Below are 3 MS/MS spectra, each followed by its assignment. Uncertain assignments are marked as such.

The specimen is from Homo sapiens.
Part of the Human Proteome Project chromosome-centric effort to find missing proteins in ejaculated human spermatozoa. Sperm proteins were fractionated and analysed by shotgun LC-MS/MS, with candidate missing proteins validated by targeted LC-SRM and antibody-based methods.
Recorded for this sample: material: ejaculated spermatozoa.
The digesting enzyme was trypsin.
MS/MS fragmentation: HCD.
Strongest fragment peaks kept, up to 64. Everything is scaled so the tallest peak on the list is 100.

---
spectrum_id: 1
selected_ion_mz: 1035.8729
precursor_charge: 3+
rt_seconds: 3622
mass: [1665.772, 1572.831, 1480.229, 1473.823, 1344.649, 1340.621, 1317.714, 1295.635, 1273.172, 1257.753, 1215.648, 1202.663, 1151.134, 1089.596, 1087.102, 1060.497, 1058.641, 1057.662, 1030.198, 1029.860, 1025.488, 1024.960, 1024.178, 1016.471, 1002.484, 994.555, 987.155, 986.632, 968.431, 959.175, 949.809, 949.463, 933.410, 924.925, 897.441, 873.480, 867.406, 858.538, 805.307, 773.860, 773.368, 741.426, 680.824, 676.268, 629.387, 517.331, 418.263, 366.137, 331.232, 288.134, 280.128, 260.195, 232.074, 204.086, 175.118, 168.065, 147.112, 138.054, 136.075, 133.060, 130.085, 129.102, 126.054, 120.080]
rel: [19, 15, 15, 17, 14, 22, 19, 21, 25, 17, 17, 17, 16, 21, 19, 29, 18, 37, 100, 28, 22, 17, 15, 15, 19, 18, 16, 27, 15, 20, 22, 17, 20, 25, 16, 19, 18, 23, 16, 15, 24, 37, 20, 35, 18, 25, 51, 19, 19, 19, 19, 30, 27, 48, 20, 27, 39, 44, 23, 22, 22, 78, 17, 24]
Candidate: AC(cam)SNKDEKGEKINASTDSLAKDLIVSALK, firm
PTMs: carbamidomethylation on C2
Matched intensity: 59%
Precursor neutral mass: 3104.597 Da
Fragment ions: 129.10 y1-H2O | 130.09 y1-NH3 | 147.11 y1 | 232.07 b2 | 260.20 y2 | 331.23 y3 | 418.26 y4 | 517.33 y5 | 629.39 y12^2 | 676.27 b6 | 680.82 b12^2 | 773.37 b14^2 | 805.31 b7 | 858.54 y8 | 867.41 b16^2 | 873.48 y17^2 | 924.93 b17^2 | 933.41 b8 | 968.43 b18^2 | 986.63 y9 | 1016.47 b19-NH3^2 | 1024.96 b19^2 | 1029.86 p-H2O^3 | 1030.20 p-NH3^3 | 1057.66 y10 | 1060.50 b20^2 | 1087.10 y21^2 | 1151.13 y22^2 | 1215.65 y23^2 | 1257.75 y12 | 1273.17 y24^2 | 1344.65 b25^2 | 1473.82 y14 | 1480.23 b28^2

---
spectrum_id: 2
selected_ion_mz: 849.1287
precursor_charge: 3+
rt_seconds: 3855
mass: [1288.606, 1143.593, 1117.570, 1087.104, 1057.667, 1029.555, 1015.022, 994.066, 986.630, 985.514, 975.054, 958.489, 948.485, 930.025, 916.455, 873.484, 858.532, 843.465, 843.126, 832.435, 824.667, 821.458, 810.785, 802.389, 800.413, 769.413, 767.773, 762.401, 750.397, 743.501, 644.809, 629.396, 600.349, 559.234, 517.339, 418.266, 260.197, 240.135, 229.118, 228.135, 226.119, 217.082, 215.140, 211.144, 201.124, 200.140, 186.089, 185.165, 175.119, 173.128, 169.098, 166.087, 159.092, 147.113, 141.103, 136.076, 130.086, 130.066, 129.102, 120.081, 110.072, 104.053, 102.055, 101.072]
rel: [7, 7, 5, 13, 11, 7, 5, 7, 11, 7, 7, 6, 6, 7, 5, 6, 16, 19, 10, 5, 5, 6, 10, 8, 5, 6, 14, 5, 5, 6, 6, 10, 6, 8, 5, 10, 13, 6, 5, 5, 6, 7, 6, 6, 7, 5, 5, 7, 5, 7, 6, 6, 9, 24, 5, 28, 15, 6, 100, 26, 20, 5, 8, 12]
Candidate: DEKGEKINASTDSLAKDLIVSALK, firm
PTMs: none
Matched intensity: 59%
Precursor neutral mass: 2544.364 Da
Fragment ions: 102.06 immonium E | 129.10 y1-H2O | 130.09 y1-NH3 | 147.11 y1 | 201.12 y4-NH3^2 | 217.08 a2 | 260.20 y2 | 418.27 y4 | 517.34 y5 | 559.23 b5 | 629.40 y12^2 | 644.81 b12^2 | 743.50 y7 | 767.77 y22^3 | 800.41 b7 | 810.79 y23^3 | 843.13 p-H2O^3 | 843.47 p-NH3^3 | 858.53 y8 | 873.48 y17^2 | 930.03 y18^2 | 958.49 b18^2 | 985.51 b9 | 986.63 y9 | 994.07 y19^2 | 1015.02 b19^2 | 1057.67 y10 | 1087.10 y21^2 | 1143.59 b22^2 | 1288.61 b12

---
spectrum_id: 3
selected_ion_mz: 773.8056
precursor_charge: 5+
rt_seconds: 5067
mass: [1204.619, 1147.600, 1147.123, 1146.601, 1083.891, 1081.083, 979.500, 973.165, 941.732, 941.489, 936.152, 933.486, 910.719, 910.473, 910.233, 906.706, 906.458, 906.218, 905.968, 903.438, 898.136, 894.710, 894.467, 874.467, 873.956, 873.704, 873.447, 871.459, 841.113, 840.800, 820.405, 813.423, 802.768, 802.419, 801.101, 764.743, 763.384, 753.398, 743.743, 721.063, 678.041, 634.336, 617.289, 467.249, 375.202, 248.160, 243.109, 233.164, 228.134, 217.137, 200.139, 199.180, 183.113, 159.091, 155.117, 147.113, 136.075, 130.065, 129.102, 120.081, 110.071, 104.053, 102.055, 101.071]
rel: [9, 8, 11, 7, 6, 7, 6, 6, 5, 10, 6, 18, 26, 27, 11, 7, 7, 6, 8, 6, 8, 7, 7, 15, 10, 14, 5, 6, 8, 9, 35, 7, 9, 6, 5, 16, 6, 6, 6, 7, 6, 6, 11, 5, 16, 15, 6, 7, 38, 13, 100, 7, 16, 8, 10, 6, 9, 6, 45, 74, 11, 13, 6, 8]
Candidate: NLFNQWKQNATDIMEAM(ox)LKRLVSALIGEEKETK, fair; else NLFNQWKQNATDIM(ox)EAMLKRLVSALIGEEKETK, speculative
Same sequence; the site is what is uncertain.
Precursor neutral mass: 3863.992 Da
Fragment ions (best match): 101.07 immonium Q | 102.06 immonium E | 104.05 immonium M | 120.08 immonium F | 129.10 y1-H2O | 147.11 y1 | 159.09 immonium W | 200.14 a2 | 228.13 b2 | 243.11 internal-NQ | 248.16 y2 | 375.20 b3 | 467.25 y8^2 | 634.34 y5 | 678.04 y18^3 | 721.06 y19^3 | 763.38 y6 | 764.74 y20^3 | 820.41 y7 | 840.80 y22^3 | 874.47 y23^3 | 898.14 y24^3 | 933.49 y8 | 936.15 y25^3 | 1081.08 y19^2 | 1146.60 y20^2 | 1204.62 y11